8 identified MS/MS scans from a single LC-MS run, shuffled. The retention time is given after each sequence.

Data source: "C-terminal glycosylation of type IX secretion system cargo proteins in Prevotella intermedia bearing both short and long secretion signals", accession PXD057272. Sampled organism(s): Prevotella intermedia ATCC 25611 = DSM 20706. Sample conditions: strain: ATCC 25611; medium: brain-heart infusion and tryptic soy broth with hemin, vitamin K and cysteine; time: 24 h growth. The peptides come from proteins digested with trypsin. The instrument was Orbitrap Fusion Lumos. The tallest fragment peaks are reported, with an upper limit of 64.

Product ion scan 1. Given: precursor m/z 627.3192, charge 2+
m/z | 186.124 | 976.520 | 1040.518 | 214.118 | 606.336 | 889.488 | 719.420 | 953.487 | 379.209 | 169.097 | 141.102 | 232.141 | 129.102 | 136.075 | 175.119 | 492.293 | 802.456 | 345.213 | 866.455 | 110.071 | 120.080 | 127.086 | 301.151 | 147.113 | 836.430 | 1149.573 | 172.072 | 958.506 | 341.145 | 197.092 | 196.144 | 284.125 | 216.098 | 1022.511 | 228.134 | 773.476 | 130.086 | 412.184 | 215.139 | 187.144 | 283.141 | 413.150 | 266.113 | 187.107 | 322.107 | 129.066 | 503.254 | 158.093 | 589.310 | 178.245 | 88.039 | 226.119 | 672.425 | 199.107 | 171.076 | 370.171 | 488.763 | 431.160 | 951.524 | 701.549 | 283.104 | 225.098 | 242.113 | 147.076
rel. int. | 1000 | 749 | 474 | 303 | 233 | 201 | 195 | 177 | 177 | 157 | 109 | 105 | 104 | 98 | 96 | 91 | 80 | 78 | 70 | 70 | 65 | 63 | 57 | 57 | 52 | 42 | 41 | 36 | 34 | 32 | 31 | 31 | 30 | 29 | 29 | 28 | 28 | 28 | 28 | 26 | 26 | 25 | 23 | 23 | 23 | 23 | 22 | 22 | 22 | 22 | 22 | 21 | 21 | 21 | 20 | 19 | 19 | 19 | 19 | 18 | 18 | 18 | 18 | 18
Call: NVSSM[Oxidation]INIFGR [0.99]
Explained peaks:
120.08	imm F
158.09	y1-17
169.10	int. VS-18
175.12	y1
186.12	a2
187.11	int. VS
197.09	b2-17
214.12	b2
228.13	int. IN
232.14	y2
283.14	b3-18
284.13	b3-17
301.15	b3
322.11	int. SSM[Oxidation]
370.17	b4-18
379.21	y3
492.29	y4
589.31	y5-17
606.34	y5
719.42	y6
802.46	y7-64
866.46	y7
889.49	y8-64
953.49	y8
976.52	y9-64
1040.52	y9
Eluted at 38.8 min

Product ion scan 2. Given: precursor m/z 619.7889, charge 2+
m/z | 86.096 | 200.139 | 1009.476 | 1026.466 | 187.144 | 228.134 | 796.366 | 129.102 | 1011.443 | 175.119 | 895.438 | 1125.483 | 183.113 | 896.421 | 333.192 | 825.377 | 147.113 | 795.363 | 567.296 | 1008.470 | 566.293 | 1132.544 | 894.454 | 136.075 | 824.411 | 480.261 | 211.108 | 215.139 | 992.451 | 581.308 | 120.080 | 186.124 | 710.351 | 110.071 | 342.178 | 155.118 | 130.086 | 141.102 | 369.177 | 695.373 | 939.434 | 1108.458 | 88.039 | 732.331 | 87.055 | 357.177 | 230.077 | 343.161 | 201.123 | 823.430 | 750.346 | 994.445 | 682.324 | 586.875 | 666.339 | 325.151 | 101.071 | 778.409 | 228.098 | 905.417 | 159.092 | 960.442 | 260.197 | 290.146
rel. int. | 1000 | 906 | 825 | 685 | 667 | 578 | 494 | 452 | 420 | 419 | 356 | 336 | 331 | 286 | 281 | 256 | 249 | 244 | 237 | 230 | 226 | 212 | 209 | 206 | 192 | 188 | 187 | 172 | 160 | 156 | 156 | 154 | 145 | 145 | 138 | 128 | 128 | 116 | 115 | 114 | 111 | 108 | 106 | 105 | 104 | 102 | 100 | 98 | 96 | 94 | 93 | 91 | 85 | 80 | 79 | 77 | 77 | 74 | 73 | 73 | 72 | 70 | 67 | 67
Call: INDADETFWK [0.99]
Explained peaks:
86.10	imm L/I
87.06	imm N
88.04	imm D
120.08	imm F
129.10	y1-18
130.09	y1-17
147.11	y1
159.09	imm W
200.14	a2
211.11	b2-17
228.13	b2
325.15	b3-18
333.19	y2
343.16	b3
480.26	y3
581.31	y4
710.35	y5
825.38	y6
896.42	y7
1011.44	y8
1108.46	y9-17
1125.48	y9
Looks chimeric with: NLNVNDYIDR [z=2] - y1 175.12, y2 290.15, b3 342.18, y4 566.29, y6 795.36, y8 1008.47
Eluted at 36.0 min

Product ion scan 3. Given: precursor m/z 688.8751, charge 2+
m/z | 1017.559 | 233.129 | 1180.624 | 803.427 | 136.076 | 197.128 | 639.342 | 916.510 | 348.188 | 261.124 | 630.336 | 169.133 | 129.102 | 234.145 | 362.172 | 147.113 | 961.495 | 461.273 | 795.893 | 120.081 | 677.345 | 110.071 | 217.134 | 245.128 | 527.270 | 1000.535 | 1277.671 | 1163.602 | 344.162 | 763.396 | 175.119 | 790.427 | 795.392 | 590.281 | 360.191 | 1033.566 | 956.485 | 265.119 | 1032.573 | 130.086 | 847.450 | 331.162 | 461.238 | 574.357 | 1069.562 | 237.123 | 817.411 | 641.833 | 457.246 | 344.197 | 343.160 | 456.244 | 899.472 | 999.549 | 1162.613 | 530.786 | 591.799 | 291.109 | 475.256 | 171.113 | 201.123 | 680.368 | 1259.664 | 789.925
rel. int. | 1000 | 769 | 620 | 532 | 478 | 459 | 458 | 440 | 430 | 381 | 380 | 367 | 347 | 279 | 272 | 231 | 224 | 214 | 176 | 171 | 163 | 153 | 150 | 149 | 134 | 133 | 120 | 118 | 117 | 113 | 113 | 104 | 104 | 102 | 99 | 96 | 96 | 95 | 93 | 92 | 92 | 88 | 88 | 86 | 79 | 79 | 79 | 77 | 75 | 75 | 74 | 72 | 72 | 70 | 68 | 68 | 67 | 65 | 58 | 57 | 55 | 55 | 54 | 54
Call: VPYTLDNLLNSK [0.99]
Explained peaks:
129.10	y1-18
130.09	y1-17
136.08	imm Y
147.11	y1
169.13	a2
197.13	b2
233.13	int. PY-28
234.15	y2
237.12	int. YT-28
261.12	int. PY
265.12	int. YT
331.16	y3-17
343.16	int. LDN
344.16	int. PYT-18
348.19	y3
360.19	b3
362.17	int. PYT
456.24	int. LDNL
461.24	b4
461.27	y4
475.26	int. PYTL
574.36	y5
590.28	int. PYTLD
630.34	y11-18^2
639.34	y11^2
680.37	precursor-17^2
803.43	y7
916.51	y8
999.55	y9-18
1000.54	y9-17
1017.56	y9
1162.61	y10-18
1163.60	y10-17
1180.62	y10
1259.66	y11-18
1277.67	y11
Looks chimeric with: RLMEFLGNVVPFVSEM[Oxidation]DKIHNTR [z=4] - y1 175.12, y4 527.27, b5 677.35, b6 790.43, b7 847.45, b8 961.50
Eluted at 44.5 min

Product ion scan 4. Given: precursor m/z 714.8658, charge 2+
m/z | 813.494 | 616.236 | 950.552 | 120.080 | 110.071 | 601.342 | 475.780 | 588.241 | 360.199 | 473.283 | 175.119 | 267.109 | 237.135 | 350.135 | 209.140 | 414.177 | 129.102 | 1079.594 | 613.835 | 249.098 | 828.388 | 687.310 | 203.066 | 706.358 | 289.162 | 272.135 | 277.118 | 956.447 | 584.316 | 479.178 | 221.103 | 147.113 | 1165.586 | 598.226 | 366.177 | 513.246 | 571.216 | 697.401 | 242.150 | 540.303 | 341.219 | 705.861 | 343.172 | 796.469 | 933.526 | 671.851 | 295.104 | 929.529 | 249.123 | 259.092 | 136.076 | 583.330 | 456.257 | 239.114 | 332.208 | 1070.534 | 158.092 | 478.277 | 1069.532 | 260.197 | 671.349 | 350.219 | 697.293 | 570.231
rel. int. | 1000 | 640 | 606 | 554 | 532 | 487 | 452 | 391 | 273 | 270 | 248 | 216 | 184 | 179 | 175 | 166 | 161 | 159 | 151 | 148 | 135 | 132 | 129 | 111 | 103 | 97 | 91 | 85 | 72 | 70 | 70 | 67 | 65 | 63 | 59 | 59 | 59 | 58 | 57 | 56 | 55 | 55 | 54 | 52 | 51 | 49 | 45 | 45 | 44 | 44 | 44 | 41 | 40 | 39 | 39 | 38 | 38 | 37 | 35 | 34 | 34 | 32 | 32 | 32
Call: SDFEHVLQIANR [0.99]
Explained peaks:
110.07	imm H
120.08	imm F
158.09	y1-17
175.12	y1
203.07	b2
209.14	int. HV-28
237.14	int. HV
239.11	int. EH-28
242.15	int. LQ
249.10	int. EH-18
249.12	int. FE-28
267.11	int. EH
272.14	y2-17
277.12	int. FE
289.16	y2
341.22	int. VLQ
343.17	y3-17
350.14	b3
350.22	int. HVL
360.20	y3
366.18	int. EHV
414.18	int. FEH
456.26	y4-17
473.28	y4
475.78	y8^2
478.28	int. HVLQ
479.18	b4
513.25	int. FEHV
540.30	y9^2
584.32	y5-17
588.24	a5
598.23	b5-18
601.34	y5
613.84	y10^2
616.24	b5
671.35	y11^2
671.85	y11^2 iso1
697.29	b6-18
697.40	y6-17
705.86	precursor-18^2
706.36	precursor-17^2
796.47	y7-17
813.49	y7
828.39	b7
933.53	y8-17
950.55	y8
956.45	b8
1069.53	b9
1070.53	b9 iso1
1079.59	y9
Eluted at 37.6 min

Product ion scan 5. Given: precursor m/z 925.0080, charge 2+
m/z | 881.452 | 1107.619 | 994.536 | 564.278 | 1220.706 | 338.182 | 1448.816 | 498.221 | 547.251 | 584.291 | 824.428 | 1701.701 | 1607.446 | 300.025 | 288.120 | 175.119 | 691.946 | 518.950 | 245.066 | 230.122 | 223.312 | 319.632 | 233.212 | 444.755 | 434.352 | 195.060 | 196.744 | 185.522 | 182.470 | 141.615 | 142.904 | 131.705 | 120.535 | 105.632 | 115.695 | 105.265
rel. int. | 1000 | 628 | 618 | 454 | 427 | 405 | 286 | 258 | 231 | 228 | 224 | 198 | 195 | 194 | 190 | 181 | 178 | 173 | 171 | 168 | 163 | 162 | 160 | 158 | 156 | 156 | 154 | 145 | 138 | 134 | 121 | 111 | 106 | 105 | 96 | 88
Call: TEGIDLLLLGFLPEYR [0.99]
Explained peaks:
175.12	y1
288.12	b3
338.18	y2
498.22	b5-18
547.25	y4-17
564.28	y4
824.43	y6
881.45	y7
994.54	y8
1107.62	y9
1220.71	y10
1448.82	y12
Eluted at 65.3 min

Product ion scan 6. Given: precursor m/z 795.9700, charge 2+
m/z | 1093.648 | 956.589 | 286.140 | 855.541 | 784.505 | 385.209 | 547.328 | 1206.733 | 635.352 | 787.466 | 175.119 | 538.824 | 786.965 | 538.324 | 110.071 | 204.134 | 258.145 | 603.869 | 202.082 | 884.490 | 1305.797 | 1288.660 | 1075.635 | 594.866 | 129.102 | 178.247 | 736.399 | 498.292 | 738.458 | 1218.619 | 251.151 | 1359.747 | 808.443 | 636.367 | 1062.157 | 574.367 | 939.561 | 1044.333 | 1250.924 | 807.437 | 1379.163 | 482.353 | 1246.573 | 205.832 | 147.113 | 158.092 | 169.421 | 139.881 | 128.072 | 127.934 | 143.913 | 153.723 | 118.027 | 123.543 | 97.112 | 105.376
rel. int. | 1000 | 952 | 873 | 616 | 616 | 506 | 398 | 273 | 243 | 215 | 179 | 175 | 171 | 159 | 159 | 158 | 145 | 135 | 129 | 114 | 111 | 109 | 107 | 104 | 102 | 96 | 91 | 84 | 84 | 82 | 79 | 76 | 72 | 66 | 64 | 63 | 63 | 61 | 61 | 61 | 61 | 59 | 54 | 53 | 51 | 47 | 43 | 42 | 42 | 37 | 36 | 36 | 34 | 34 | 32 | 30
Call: DGIVIHTAPISALKR [0.99]
Explained peaks:
110.07	imm H
158.09	y1-17
175.12	y1
251.15	int. IH
258.15	a3
286.14	b3
385.21	b4
498.29	b5
538.32	y10-18^2
538.82	y10-18^2 iso1
547.33	y10^2
574.37	y5
594.87	y11-18^2
603.87	y11^2
635.35	b6
736.40	b7
738.46	y14^2
784.51	y7
786.97	precursor-18^2
787.47	precursor-18^2 iso1
807.44	b8
855.54	y8
939.56	y9-17
956.59	y9
1075.64	y10-18
1093.65	y10
1206.73	y11
1305.80	y12
Eluted at 33.1 min

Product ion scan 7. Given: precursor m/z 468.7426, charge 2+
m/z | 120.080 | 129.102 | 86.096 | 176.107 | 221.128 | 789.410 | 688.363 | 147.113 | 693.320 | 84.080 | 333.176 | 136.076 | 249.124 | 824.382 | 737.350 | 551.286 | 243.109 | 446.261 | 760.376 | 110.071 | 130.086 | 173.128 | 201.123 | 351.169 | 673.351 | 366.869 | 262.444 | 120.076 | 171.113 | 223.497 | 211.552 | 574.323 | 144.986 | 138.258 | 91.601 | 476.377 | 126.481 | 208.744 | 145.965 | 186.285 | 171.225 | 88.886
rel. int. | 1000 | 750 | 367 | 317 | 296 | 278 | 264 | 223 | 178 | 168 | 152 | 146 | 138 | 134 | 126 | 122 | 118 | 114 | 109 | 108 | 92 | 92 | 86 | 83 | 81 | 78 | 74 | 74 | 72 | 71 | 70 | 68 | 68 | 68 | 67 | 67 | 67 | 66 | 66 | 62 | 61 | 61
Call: FTNQIGEK [0.99]
Explained peaks:
84.08	imm K-17
86.10	imm L/I
120.08	imm F
129.10	y1-18
130.09	y1-17
147.11	y1
171.11	int. IG
221.13	a2
243.11	int. NQ
249.12	b2
333.18	y3
446.26	y4
574.32	y5
688.36	y6
789.41	y7
Looks chimeric with: LSGESLM[Oxidation]GK [z=2] - b2 201.12, y3 351.17, y5 551.29, y7 737.35, y8 824.38
Eluted at 22.5 min

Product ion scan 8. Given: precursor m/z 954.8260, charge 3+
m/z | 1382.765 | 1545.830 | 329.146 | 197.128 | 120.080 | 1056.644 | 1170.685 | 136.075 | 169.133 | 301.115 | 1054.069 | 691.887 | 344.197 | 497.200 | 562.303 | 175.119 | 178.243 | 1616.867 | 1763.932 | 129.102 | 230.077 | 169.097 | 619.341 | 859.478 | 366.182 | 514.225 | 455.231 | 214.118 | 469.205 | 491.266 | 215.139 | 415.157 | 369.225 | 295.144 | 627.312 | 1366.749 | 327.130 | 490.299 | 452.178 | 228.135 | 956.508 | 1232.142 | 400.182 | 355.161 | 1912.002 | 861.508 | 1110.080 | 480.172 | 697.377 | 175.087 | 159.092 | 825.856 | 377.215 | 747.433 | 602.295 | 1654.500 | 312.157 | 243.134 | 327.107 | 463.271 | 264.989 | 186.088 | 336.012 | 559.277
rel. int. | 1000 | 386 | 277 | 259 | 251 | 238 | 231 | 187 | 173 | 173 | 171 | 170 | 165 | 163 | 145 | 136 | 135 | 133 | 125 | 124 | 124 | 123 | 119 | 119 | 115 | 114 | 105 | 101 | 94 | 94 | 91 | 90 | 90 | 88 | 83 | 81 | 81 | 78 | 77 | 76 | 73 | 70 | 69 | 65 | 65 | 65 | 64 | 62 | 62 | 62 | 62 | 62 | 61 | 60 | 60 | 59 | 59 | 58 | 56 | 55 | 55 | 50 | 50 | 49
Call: VNDANIEPVFFAYPDNPVLKEITTR [0.99]
Explained peaks:
120.08	imm F
136.08	imm Y
169.13	int. PV-28
175.12	y1
186.09	int. AN
197.13	int. PV
214.12	b2
215.14	int. IT
228.14	int. NI
230.08	int. ND
243.13	int. IE
295.14	int. FF
301.12	int. NDA
327.13	int. PDN
329.15	b3
344.20	int. PVF
366.18	int. FFA
377.22	y3
400.18	b4
415.16	int. NDAN
490.30	y4
491.27	int. PVFF
497.20	b5-17
514.23	b5
562.30	int. PVFFA
619.34	y5
627.31	b6
691.89	y12^2
747.43	y6
1054.07	y18^2
1056.64	y9
1110.08	y19-17^2
1170.69	y10
1232.14	y21^2
1382.77	y12
1545.83	y13
1616.87	y14
1763.93	y15
Eluted at 53.3 min